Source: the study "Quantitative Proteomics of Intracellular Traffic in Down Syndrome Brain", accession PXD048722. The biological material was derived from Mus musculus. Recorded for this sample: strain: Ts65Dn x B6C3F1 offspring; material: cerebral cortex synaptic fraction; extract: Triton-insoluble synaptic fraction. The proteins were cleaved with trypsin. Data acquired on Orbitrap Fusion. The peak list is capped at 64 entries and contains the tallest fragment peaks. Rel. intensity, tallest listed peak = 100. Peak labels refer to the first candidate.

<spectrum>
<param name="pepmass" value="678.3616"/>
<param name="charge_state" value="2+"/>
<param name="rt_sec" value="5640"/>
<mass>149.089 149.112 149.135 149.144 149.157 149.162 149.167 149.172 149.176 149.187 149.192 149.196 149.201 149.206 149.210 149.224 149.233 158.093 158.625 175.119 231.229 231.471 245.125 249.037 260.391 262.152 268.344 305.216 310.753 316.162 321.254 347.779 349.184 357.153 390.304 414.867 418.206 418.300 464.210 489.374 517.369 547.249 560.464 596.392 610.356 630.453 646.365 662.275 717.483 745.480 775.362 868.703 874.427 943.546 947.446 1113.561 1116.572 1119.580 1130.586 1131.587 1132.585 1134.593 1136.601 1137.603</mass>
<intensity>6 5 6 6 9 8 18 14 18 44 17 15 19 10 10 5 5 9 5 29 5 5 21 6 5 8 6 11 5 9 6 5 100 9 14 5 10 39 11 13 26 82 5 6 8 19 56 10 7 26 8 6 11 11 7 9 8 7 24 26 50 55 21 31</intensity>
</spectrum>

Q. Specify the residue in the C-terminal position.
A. R, arginine.

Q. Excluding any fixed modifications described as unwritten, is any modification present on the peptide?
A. The answer is yes: a TMTpro tag on the N-terminus and oxidation on M5.

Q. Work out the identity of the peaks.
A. y1 +R at 175.119; y2 +S at 262.152; y3 +S at 349.184; y4 +D at 464.210; b1 +[TMTpro]-L at 418.300; b2 +V at 517.369; b3 +L at 630.453; b4 +D at 745.480; y1-NH3 at 158.093; y2-NH3 at 245.125; y5-CH4SO at 547.249; y6-CH4SO at 662.275; y7-CH4SO at 775.362; y8-CH4SO at 874.427; b6-CH4SO at 943.546; a1 at 390.304; a2 at 489.374; a4 at 717.483; p-CH4SO(2+) at 646.365; tag ion at 305.216

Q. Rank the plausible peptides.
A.
1) [TMTpro]-LVLDM[Oxidation]DSSR (0.99)

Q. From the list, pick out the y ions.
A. y1, y2, y3 and y4.

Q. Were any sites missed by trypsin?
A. None were missed.